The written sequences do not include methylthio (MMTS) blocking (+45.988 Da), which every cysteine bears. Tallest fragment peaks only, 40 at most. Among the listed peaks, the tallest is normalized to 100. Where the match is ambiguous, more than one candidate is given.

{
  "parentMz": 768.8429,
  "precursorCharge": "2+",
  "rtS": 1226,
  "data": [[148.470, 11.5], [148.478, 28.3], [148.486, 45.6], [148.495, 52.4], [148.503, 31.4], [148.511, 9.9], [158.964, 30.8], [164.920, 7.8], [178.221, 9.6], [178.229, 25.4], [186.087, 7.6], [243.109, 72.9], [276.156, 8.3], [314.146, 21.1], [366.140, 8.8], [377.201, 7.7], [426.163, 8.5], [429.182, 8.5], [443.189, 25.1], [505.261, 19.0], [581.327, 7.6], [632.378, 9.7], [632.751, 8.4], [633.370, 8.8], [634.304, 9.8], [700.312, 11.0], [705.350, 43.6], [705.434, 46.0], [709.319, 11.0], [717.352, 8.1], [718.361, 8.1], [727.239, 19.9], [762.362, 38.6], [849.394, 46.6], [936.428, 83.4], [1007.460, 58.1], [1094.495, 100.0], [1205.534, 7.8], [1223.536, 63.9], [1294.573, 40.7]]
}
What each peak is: 276.156 is y2 +EK, 377.201 is y3 +T, 505.261 is y4 +Q, 634.304 is y5 +E, 762.362 is y7 +GA, 849.394 is y8 +S, 936.428 is y9 +S, 1007.460 is y10 +A, 1094.495 is y11 +S, 1223.536 is y12 +E, 1294.573 is y13 +A, 243.109 is b3 +GGQ, 314.146 is b4 +A, 443.189 is b5 +E, 1205.534 is y12-H2O, 426.163 is b5-NH3, 186.087 is int(GQ)
Ranking:
1) GGQAESASSGAEQTEK (high, 99%)
Mods: none
Chemical formula: C59H97N19O29
Theoretical neutral mass: 1535.6700 Da
Bonds covered: 11 of 15
Source protein: Zinc finger and BTB domain-containing protein 17 (Zbtb17, Q60821)
Taxon: Mus musculus
Observed mass: 1535.671 Da
Stretches of unproven order: G1-Q3, G10-A11, E15-K16

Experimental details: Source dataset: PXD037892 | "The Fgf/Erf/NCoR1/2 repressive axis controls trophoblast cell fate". Sample: Mus musculus. Anti-FLAG M2 co-immunoprecipitation from nuclear extracts of Tbl1x-3xFlag trophoblast stem cells; on-bead trypsin/LysC digestion; nano RSLC coupled to Orbitrap Fusion Lumos or Q Exactive HF. Recorded for this sample: strain: TSGFP trophoblast stem cell line; material: trophoblast stem cells; genotype: Tbl1x-3xFlag overexpression; treatment: PD0325901; dose: 3 µM; extract: anti-FLAG co-immunoprecipitation of nuclear extract, on-bead digest; method: Orbitrap Fusion Lumos. Digested with trypsin. The method of fragmentation was HCD.